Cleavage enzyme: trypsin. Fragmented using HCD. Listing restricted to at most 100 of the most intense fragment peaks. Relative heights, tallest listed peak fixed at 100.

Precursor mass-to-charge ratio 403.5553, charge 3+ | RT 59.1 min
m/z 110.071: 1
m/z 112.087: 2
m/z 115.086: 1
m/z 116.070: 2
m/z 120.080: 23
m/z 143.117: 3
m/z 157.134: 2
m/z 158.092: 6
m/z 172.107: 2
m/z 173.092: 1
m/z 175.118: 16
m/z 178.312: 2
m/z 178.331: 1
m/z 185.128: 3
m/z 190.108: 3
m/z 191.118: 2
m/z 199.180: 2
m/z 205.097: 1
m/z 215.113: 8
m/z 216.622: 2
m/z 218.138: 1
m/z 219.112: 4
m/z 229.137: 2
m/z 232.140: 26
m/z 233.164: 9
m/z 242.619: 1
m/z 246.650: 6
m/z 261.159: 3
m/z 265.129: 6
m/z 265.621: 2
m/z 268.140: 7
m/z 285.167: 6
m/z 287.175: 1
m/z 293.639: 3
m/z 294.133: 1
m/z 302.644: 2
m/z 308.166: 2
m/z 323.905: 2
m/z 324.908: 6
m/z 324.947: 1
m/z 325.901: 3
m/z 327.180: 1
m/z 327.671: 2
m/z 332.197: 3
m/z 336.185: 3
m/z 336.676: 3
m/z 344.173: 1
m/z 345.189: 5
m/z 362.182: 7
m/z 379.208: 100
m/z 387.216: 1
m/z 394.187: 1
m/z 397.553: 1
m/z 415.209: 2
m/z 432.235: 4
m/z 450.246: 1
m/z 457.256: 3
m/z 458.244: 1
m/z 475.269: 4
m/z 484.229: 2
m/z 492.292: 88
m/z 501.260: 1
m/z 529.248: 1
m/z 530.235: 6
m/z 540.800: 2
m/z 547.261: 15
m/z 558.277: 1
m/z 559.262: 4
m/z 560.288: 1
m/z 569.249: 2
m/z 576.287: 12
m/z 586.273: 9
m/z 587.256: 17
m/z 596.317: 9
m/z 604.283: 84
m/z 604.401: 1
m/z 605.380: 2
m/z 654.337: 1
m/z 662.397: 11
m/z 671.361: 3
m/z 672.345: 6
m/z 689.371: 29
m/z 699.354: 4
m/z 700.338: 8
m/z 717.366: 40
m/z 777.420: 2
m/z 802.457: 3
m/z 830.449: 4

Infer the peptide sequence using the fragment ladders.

The neutral mass of the precursor (m/z 403.5553, 3+) is 1207.644 Da.

y ions in order from the C-terminus, measured from water plus a proton (19.018):
y1 175.118: +156.100 = R
y2 232.140: +57.022 = G
y3 379.208: +147.068 = F
y4 492.292: +113.084 = L/I
y5 605.380: +113.088 = L/I
y6 662.397: +57.017 = G
y7 777.420: +115.023 = D
Delta (MH+ - last y): 431.23 = an unread stretch

With a proton (1.007) as the starting point, the b ladder from the N-terminus reads:
b2 285.167: +284.160 = a gap that may be Q + R (this step gives no order)
b3 432.235: +147.068 = F
b4 547.261: +115.026 = D
b5 604.283: +57.022 = G
b6 717.366: +113.083 = L/I
b7 830.449: +113.083 = L/I
From the last b ion to the whole peptide (MH+, less water): 360.19 = an unread stretch

These singly charged ions give only part of the sequence: [284.160]FDGLLFGR. Each L may be isoleucine.

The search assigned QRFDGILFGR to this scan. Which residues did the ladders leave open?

284.160: QR, 284.160 by calculation
Total: 1207.646 Da calculated, 1207.644 Da from the precursor.

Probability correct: 99%
Interpreted peaks: y1 175.118 | y2 232.140 | y3 379.208 | y3²⁺ 190.108 | y4 492.292 | y4²⁺ 246.650 | y5 605.380 | y6 662.397 | y7 777.420 | y9²⁺ 540.800 | b2 285.167 | b3 432.235 | b3²⁺ 216.622 | b4 547.261 | b5 604.283 | b5²⁺ 302.644 | b6 717.366 | b7 830.449 | y1-NH3 158.092 | y2-NH3 215.113 | y3-NH3 362.182 | y4-NH3 475.269 | b2-NH3 268.140 | b3-NH3 415.209 | b4-H2O 529.248 | b4-NH3 530.235 | b4-H2O²⁺ 265.129 | b4-NH3²⁺ 265.621 | b5-H2O 586.273 | b5-NH3 587.256 | b5-H2O²⁺ 293.639 | b5-NH3²⁺ 294.133 | b6-H2O 699.354 | b6-NH3 700.338 | a5 576.287 | a6 689.371 | a7 802.457 | precursor-H2O³⁺ 397.553 | internal FG 205.097 | internal LF-CO 233.164 | internal LF 261.159 | Imm-R-NH3 112.087 | Imm-F 120.080